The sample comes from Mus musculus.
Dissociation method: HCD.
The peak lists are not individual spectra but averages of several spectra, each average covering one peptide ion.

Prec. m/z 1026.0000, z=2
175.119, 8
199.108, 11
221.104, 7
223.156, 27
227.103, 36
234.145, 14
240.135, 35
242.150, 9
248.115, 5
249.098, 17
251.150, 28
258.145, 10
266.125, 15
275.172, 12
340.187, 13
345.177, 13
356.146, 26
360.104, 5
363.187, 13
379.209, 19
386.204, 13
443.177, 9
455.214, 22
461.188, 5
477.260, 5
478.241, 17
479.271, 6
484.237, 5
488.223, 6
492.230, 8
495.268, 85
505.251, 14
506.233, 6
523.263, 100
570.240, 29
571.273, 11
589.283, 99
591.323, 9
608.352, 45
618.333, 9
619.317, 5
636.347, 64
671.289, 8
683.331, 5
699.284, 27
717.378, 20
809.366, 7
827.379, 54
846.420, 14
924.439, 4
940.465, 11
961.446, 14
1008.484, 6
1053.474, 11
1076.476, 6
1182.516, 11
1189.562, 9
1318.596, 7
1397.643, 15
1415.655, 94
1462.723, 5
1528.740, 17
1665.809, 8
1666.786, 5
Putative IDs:
1. GSIQHLPELDDEKPEESK	99%
Modifications: none; Formula: C87H139N23O34; Calculated mass: 2049.9855 Da; Matched intensity: 83%; Protein: Fetuin-B (Fetub, Q9QXC1); Protein positions: 305-322; Residues the ladder does not order: G1-I3, S17-K18
Assigned peaks:
m/z 199.11: internal-PE-CO
m/z 223.16: internal-HL-CO
m/z 227.10: internal-PE
m/z 234.15: y2
m/z 240.14: b3-H2O
m/z 242.15: internal-IQ
m/z 251.15: internal-HL
m/z 258.15: b3
m/z 266.13: internal-QH
m/z 340.19: internal-LPE
m/z 345.18: y3-H2O
m/z 356.15: internal-PEE
m/z 360.10: internal-DDE
m/z 363.19: y3
m/z 379.21: internal-IQH
m/z 386.20: b4
m/z 443.18: internal-PEES
m/z 455.21: internal-PELD
m/z 484.24: internal-EKPE
m/z 492.23: y4
m/z 495.27: a5
m/z 505.25: b5-H2O
m/z 506.23: b5-NH3
m/z 523.26: b5
m/z 570.24: internal-PELDD
m/z 571.27: y5-H2O
m/z 589.28: y5
m/z 608.35: a6
m/z 618.33: b6-H2O
m/z 619.32: b6-NH3
m/z 636.35: b6
m/z 699.28: internal-PELDDE
m/z 717.38: y6
m/z 846.42: y7
m/z 961.45: y8
m/z 1076.48: y9
m/z 1189.56: y10
m/z 1318.60: y11
m/z 1397.64: y12-H2O
m/z 1415.66: y12
m/z 1462.72: b13
m/z 1528.74: y13
m/z 1665.81: y14
m/z 1666.79: y14 M+1